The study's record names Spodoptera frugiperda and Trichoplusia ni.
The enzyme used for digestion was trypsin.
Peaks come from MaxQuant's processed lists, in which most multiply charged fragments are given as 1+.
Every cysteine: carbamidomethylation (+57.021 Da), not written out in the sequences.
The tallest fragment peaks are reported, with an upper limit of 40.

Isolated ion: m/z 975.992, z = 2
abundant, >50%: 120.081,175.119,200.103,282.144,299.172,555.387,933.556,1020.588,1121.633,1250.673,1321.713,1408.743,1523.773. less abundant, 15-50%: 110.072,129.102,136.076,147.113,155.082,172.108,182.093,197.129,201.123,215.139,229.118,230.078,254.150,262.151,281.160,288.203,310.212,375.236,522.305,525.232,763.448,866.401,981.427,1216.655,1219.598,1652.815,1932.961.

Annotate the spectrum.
[(175.119, "y(1)"), (262.151, "y(2)"), (375.236, "y(3)"), (522.305, "y(4)"), (763.448, "y(6)"), (933.556, "y(8)"), (1020.588, "y(9)"), (1121.633, "y(10)"), (1250.673, "y(11)"), (1321.713, "y(12)"), (1408.743, "y(13)"), (1523.773, "y(14)"), (1652.815, "y(15)"), (200.103, "b(2)"), (299.172, "b(3)"), (182.093, "b(2)-H2O"), (281.160, "b(3)-H2O"), (282.144, "b(3)-NH3"), (525.232, "b(5)-H2O"), (172.108, "a(2)"), (201.123, "int. IS"), (229.118, "int. VE"), (120.081, "F immonium")]

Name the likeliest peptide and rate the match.
QAVEDSAETSGLQLFISR
Chance of being right: 99%

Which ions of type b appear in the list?
b2 and b3.

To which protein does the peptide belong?
Uncharacterized protein LOC118262880 isoform X1 (LOC118262880, A0A9R0CV99, Spodoptera frugiperda), residues 618 to 635; number of other genes with the same peptide: 1.

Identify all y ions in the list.
y1, y2, y3, y4, y6, y8, y9, y10, y11, y12, y13, y14 and y15.

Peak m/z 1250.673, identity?
Assignment for m/z 1250.673: y(11), i.e. the last 11 residues (ETSGLQLFISR), charge 1+.